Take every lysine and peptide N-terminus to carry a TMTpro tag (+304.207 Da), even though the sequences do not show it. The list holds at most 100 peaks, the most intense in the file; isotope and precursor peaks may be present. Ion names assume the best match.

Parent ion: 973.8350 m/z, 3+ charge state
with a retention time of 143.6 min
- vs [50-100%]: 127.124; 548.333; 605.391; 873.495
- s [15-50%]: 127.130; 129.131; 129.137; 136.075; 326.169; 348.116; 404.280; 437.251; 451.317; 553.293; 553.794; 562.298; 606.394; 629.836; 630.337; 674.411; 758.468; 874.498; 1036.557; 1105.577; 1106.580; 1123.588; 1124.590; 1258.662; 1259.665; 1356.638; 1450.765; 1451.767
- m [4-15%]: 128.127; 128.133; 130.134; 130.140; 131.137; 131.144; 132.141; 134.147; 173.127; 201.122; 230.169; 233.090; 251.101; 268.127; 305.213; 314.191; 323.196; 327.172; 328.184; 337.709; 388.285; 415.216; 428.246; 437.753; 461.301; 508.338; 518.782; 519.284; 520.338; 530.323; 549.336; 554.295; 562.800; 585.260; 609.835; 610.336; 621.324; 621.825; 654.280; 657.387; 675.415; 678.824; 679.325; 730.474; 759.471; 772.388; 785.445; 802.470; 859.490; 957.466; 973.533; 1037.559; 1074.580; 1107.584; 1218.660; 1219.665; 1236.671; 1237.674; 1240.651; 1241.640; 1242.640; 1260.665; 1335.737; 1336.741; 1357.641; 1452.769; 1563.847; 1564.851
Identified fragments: 451.317 -> y1 +K | 508.338 -> y2 +G | 605.391 -> y3 +P | 772.388 -> y4 +S[Phospho] | 957.466 -> y6 +GQ | 1356.638 -> y10 | 678.824 -> y10 2+ | 404.280 -> b1 +V | 461.301 -> b2 +G | 548.333 -> b3 +S | 758.468 -> b5 +PL | 873.495 -> b6 +D | 1036.557 -> b7 +Y | 1123.588 -> b8 +S | 1236.671 -> b9 +L | 1335.737 -> b10 +V | 1450.765 -> b11 +D | 1563.847 -> b12 +L | 674.411 -> y4-H3PO4 | 337.709 -> y4-H3PO4 2+ | 802.470 -> y5-H3PO4 | 859.490 -> y6-H3PO4 | 1074.580 -> y8-H3PO4 | 1258.662 -> y10-H3PO4 | 629.836 -> y10-H3PO4 2+ | 530.323 -> b3-H2O | 1105.577 -> b8-H2O | 1218.660 -> b9-H2O | 520.338 -> a3 | 730.474 -> a5 | 173.127 -> internal-SL-CO | 201.122 -> internal-SL | 233.090 -> internal-YS-H2O | 251.101 -> internal-YS | 326.169 -> internal-PLD | 328.184 -> internal-LVD | 415.216 -> internal-SLVD | 585.260 -> internal-PSTNGQ | 136.075 -> imm. Y | 305.213 -> tag ion | 127.124 -> reporter ion | 127.130 -> reporter ion | 128.127 -> reporter ion | 128.133 -> reporter ion | 129.131 -> reporter ion | 129.137 -> reporter ion | 130.134 -> reporter ion | 130.140 -> reporter ion | 131.137 -> reporter ion | 131.144 -> reporter ion | 132.141 -> reporter ion | 134.147 -> reporter ion | 327.172 -> internal-PLD isotope | 549.336 -> b3 isotope | 606.394 -> y3 isotope | 630.337 -> y10-H3PO4 2+ isotope | 675.415 -> y4-H3PO4 isotope | 679.325 -> y10 2+ isotope | 759.471 -> b5 isotope | 874.498 -> b6 isotope | 1037.559 -> b7 isotope | 1106.580 -> b8-H2O isotope | 1107.584 -> b8-H2O 2nd isotope | 1124.590 -> b8 isotope | 1219.665 -> b9-H2O isotope | 1237.674 -> b9 isotope | 1259.665 -> y10-H3PO4 isotope | 1260.665 -> y10-H3PO4 2nd isotope | 1336.741 -> b10 isotope | 1357.641 -> y10 isotope | 1451.767 -> b11 isotope | 1452.769 -> b11 2nd isotope | 1564.851 -> b12 isotope
Candidates:
* VGSPLDYSLVDLPSTNGQS[Phospho]PGK (confidence 0.99)
Modifications: phosphorylation on S19; Formula: C113[13C]14H206N27[15N]4O44P; Explained intensity: 82%; Backbone bonds with an ion: 16 of 21; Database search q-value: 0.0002; Residues the ladder does not order: P4-L5, P13-N16, G17-Q18

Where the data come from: Sample details: fraction: 5. The peptides come from proteins digested with trypsin. Acquired with HCD fragmentation.